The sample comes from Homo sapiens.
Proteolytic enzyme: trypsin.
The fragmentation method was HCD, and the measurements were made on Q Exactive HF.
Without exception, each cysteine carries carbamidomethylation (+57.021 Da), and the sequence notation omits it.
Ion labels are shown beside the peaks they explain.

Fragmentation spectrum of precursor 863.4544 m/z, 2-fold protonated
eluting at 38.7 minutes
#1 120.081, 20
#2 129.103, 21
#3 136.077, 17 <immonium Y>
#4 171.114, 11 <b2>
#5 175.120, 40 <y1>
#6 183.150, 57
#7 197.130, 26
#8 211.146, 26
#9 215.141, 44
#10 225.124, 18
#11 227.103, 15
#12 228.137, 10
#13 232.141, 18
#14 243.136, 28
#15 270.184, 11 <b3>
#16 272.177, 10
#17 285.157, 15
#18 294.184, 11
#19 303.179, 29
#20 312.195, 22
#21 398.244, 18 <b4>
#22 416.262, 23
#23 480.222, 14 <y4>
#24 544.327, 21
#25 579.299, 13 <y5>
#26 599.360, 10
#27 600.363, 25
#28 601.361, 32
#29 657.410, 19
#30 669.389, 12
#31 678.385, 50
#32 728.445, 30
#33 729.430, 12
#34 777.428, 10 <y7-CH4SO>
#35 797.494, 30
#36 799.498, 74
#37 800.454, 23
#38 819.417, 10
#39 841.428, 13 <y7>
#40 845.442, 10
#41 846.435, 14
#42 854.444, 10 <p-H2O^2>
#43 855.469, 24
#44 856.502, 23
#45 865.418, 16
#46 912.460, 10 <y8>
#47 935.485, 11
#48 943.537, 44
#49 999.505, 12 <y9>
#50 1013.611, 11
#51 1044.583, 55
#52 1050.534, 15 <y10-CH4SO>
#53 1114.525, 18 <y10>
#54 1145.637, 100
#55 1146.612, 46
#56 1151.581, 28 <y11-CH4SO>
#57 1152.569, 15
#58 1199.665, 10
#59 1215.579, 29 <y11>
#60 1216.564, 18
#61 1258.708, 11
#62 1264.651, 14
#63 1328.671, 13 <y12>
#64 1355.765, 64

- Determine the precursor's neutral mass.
  The value is 1724.894 Da, the product of (m/z − 1.00728) and 2.

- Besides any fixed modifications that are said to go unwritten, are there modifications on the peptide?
  Yes. Present: oxidation on M15.

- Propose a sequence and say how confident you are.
  IGVQLTDSAYVVASM(ox)R
Confidence: 99%
Looks chimeric with: ELEPITTSQALQIAGR, 2+, precursor 863.98. Ions: y2 232.141, b2 243.136, y3 303.179, y4 416.262, y5 544.327, y6 657.410, y7 728.445, y8 856.502, y9 943.537, y10 1044.583, y11 1145.637, y13 1355.765